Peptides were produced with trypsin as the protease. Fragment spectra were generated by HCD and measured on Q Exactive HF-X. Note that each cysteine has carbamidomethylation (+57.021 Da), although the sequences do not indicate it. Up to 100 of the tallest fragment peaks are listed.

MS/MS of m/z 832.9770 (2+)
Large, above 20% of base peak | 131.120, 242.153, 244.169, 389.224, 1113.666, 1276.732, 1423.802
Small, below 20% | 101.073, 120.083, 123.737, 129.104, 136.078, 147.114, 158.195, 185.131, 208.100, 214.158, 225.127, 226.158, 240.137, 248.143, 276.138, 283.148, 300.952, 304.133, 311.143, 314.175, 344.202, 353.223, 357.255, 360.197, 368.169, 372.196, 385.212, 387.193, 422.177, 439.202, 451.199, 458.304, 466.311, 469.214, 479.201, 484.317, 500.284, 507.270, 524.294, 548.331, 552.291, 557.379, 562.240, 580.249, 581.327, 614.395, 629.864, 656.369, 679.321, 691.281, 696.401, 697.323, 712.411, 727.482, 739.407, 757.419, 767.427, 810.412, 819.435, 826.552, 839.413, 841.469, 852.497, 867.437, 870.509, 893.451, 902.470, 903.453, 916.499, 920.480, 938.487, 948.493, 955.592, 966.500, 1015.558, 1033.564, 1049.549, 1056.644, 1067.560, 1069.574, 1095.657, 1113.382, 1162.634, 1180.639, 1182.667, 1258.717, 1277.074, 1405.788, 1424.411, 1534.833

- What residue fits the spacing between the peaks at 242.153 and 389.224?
  A residue mass of 147.068, that of phenylalanine (F), matches the observed gap of 147.071.

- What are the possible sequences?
  IQFYGTEVIGVTLPK - secure

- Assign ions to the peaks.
  147.114 is y1, 244.169 is y2, 357.255 is y3, 458.304 is y4, 557.379 is y5, 614.395 is y6, 727.482 is y7, 826.552 is y8, 955.592 is y9, 1056.644 is y10, 1113.666 is y11, 1276.732 is y12, 1423.802 is y13, 712.411 is y13²⁺, 242.153 is b2, 389.224 is b3, 552.291 is b4, 839.413 is b7, 129.104 is y1-H2O, 226.158 is y2-H2O, 1095.657 is y11-H2O, 548.331 is y11-H2O²⁺, 1258.717 is y12-H2O, 629.864 is y12-H2O²⁺, 1405.788 is y13-H2O, 1534.833 is y14-NH3, 767.427 is y14-H2O²⁺, 225.127 is b2-NH3, 372.196 is b3-NH3, 214.158 is a2, 524.294 is a4, 248.143 is internal QF-CO, 276.138 is internal QF, 283.148 is internal FY-CO, 311.143 is internal FY, 368.169 is internal FYG, 387.193 is internal GTEV, 439.202 is internal QFY, 469.214 is internal FYGT, 101.073 is Q immonium, 120.083 is F immonium, 136.078 is Y immonium
Likely interfering peptide: AIEAVIDLPQLNDVR (2+, m/z 833.47): 185.131 is b2, 314.175 is b3, 385.212 is b4, 841.469 is y7, 1069.574 is y9, 1182.667 is y10